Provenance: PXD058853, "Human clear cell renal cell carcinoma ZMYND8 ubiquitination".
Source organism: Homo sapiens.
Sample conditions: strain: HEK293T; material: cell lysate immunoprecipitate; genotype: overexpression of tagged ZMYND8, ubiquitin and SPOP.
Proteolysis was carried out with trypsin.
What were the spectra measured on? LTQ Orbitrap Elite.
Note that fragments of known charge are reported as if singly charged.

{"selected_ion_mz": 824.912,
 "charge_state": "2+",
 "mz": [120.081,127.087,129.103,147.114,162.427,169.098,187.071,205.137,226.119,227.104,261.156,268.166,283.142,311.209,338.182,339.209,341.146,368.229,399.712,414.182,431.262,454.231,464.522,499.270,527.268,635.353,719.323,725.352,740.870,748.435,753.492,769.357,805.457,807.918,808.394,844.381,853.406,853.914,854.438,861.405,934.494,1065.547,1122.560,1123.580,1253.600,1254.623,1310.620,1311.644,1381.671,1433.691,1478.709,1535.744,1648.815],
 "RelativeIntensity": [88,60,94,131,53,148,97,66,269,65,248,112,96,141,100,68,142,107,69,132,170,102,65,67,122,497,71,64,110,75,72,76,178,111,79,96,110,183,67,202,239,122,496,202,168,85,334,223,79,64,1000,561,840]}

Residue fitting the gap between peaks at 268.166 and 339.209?
The peaks are 71.043 apart, matching alanine (A) with residue mass 71.037.

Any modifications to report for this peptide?
No modification to report.

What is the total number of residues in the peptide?
17 residues in total.

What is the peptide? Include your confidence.
IGPAGMGMEGIGFGINK [99%]

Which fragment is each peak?
120.081 → F immonium
129.103 → y1-H2O+
147.114 → y1+
169.098 → internal PA
187.071 → internal EG
226.119 → internal GPA
261.156 → y2+
268.166 → b3+
283.142 → internal GPAG
311.209 → a4+
339.209 → b4+
414.182 → internal PAGMG
431.262 → y4+
499.270 → a6+
527.268 → b6+
635.353 → y6+
748.435 → y7+
805.457 → y8+
844.381 → b9+
934.494 → y9+
1065.547 → y10+
1122.560 → y11+
1253.600 → y12+
1310.620 → y13+
1381.671 → y14+
1478.709 → y15+
1535.744 → y16+
1648.815 → precursor+

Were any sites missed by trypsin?
No.

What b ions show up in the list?
b3, b4, b6 and b9.